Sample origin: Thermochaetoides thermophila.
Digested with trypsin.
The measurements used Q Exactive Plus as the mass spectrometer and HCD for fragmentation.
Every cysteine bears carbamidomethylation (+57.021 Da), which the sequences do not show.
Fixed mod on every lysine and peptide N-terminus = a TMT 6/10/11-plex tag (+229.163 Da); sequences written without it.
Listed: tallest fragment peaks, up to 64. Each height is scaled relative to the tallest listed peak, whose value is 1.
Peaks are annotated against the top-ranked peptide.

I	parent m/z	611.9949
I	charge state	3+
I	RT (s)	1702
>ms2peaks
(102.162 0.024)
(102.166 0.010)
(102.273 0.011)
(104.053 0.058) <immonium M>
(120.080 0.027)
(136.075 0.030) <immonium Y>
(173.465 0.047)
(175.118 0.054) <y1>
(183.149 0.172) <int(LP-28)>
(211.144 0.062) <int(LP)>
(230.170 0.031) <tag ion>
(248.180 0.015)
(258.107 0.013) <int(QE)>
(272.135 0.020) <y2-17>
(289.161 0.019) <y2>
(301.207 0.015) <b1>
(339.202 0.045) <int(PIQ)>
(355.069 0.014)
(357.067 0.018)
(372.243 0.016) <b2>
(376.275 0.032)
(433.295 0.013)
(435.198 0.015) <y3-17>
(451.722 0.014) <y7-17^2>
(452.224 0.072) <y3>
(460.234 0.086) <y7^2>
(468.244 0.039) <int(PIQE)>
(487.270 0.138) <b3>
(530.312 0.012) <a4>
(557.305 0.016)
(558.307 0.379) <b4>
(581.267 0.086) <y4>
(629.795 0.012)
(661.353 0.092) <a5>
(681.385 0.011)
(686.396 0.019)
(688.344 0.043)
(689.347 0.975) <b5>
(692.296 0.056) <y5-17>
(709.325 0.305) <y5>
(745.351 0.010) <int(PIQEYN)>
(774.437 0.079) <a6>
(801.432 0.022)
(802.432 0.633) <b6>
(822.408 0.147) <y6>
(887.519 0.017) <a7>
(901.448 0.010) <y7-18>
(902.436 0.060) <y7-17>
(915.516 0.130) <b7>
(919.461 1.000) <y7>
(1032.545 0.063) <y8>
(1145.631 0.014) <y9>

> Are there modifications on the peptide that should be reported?
Nope.

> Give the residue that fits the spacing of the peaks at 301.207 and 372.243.
Delta = 71.036; match: alanine (A) (residue mass 71.037).

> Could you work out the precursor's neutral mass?
1832.963 Da. Working: subtract the proton mass 1.00728 from the m/z, then multiply by 3.

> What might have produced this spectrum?
1. AADAMLLPIQEYNR [0.99]

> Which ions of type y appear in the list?
y1, y2, y3, y4, y5, y6, y7, y8 and y9.

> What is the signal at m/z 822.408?
mz=822.408; ion=y6; description=the last 6 residues (IQEYNR), charge 1+

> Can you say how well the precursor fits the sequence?
The calculated m/z is 611.9959, so the error is -1.6 ppm.

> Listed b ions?
b1, b2, b3, b4, b5, b6 and b7.